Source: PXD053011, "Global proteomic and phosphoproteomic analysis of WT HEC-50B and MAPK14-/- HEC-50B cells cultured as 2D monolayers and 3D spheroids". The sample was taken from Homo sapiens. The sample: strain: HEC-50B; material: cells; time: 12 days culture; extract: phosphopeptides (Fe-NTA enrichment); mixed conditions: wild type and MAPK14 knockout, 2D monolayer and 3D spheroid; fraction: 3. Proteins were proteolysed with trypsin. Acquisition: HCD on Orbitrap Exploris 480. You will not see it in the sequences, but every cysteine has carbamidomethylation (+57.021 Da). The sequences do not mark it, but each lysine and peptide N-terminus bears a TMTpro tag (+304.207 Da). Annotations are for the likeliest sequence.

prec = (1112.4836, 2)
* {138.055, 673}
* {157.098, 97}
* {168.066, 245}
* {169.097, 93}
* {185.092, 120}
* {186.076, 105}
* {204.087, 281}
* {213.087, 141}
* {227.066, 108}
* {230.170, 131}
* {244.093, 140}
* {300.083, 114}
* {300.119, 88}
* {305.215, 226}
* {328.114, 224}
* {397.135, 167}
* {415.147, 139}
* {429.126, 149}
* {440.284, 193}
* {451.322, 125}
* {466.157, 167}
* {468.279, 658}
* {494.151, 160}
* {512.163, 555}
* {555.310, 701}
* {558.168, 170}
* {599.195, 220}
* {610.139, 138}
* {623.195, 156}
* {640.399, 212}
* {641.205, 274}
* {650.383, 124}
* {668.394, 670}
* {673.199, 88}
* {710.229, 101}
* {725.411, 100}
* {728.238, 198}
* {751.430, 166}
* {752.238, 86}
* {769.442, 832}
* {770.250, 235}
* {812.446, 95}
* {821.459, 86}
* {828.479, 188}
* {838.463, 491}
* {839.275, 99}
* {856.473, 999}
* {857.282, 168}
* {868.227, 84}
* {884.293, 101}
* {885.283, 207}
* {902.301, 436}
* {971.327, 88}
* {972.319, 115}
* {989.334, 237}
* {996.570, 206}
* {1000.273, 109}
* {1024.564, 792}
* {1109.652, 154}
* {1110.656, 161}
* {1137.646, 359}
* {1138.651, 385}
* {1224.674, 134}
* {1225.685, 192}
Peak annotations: {"y_8+": 1000.273, "b_1+": 468.279, "b_2+": 555.310, "b_3+": 668.394, "b_4+": 769.442, "b_5+": 856.473, "b_7+": 1024.564, "b_8+": 1137.646, "b_9+": 1224.674, "y_2-H2O+": 244.093, "y_8-H3PO4+": 902.301, "y_9-H3PO4+": 989.334, "b_3-H2O+": 650.383, "b_4-H2O+": 751.430, "b_5-H2O+": 838.463, "a_1+": 440.284, "a_3+": 640.399, "a_5+": 828.479, "a_7+": 996.570, "a_8+": 1109.652, "SP-CO internal": 157.098, "PA internal": 169.097, "SP internal": 185.092, "PD internal": 213.087, "SPD internal": 300.119, "PDD internal": 328.114, "SPDD internal": 415.147, "PDDS[+79.9663]D internal": 610.139, "whole tag": 305.215, "a_8+ M+1": 1110.656, "b_8+ M+1": 1138.651, "b_9+ M+1": 1225.685}
What it could be:
1. YSLTSPAISPDDS[+79.9663]DEEN [0.99]
Modifications: phosphorylation on S13
Molecular formula: C84[13C]7H140N19[15N]2O41P
Monoisotopic mass: 2222.9429 Da
Matched intensity: 63%
Backbone bonds with an ion: 8 of 16
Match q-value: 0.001
Specificity: one end was not made by the enzyme
Residues the ladder does not order: P6-A7, P10-N17